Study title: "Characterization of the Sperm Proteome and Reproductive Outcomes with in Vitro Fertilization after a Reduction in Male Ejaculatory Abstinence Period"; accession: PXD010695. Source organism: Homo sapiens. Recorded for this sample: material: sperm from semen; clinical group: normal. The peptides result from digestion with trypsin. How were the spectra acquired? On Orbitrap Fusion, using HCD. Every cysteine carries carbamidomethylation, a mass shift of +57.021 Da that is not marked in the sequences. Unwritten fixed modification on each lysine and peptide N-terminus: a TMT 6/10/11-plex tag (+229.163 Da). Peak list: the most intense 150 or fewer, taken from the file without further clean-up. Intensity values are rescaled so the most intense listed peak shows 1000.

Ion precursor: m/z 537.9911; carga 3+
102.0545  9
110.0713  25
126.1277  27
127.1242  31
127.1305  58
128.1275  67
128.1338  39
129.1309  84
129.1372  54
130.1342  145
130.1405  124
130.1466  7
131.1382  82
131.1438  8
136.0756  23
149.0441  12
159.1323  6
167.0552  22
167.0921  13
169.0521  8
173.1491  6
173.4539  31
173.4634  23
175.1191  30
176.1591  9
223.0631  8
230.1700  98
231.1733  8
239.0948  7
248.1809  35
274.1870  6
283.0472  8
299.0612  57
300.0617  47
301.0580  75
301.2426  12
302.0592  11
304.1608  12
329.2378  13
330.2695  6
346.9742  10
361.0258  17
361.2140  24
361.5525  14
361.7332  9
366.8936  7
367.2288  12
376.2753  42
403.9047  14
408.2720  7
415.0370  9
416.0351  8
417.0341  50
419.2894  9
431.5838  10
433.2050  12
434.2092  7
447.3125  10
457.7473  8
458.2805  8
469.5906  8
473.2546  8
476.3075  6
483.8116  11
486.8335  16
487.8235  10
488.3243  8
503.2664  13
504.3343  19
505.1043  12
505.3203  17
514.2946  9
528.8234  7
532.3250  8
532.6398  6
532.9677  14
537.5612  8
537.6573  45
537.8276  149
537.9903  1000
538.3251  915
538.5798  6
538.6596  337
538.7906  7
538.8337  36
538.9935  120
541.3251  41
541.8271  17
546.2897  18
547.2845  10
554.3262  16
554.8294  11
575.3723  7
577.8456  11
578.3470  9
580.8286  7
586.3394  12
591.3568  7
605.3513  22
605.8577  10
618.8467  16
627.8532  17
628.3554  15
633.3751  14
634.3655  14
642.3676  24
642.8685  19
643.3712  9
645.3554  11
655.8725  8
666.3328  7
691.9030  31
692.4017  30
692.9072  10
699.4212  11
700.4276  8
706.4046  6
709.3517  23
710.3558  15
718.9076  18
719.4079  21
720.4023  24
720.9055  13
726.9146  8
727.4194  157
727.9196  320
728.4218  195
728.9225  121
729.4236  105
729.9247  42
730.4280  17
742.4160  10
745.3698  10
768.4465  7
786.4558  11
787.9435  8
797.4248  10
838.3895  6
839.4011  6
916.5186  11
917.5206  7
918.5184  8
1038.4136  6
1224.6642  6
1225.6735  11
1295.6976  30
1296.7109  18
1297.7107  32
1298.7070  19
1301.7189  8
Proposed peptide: VEKYEEK
Match confidence: fairly confident
Modified residues: only the fixed ones | Chemical formula: C65[13C]12H125N12[15N]3O21 | Cleavages seen: 6 of 6 | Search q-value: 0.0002 | Source protein: Bridging integrator 3 (BIN3, Q9NQY0) | Species: Homo sapiens
Annotated peaks: 102.05 Imm-E, 126.13 reporter ion, 127.12 reporter ion, 127.13 reporter ion, 128.13 reporter ion, 128.13 reporter ion, 129.13 reporter ion, 129.14 reporter ion, 130.13 reporter ion, 130.14 reporter ion, 130.15 reporter ion, 131.14 reporter ion, 131.14 reporter ion, 136.08 Imm-Y, 230.17 cleaved tag, 231.17 cleaved tag 13C, 301.24 a(1)+, 329.24 b(1)+, 376.28 y(1)+, 408.27 b(3)++, 458.28 b(2)+, 505.32 y(2)+, 537.99 prec+++, 538.33 prec+++ 13C, 538.66 prec+++ 13C2, 538.99 prec+++ 13C3, 554.33 b(5)++, 554.83 b(5)++ 13C, 577.85 y(5)++, 578.35 y(5)++ 13C, 618.85 b(6)++, 634.37 y(3)+, 642.37 y(6)++, 642.87 y(6)++ 13C, 643.37 y(6)++ 13C2, 797.42 y(4)+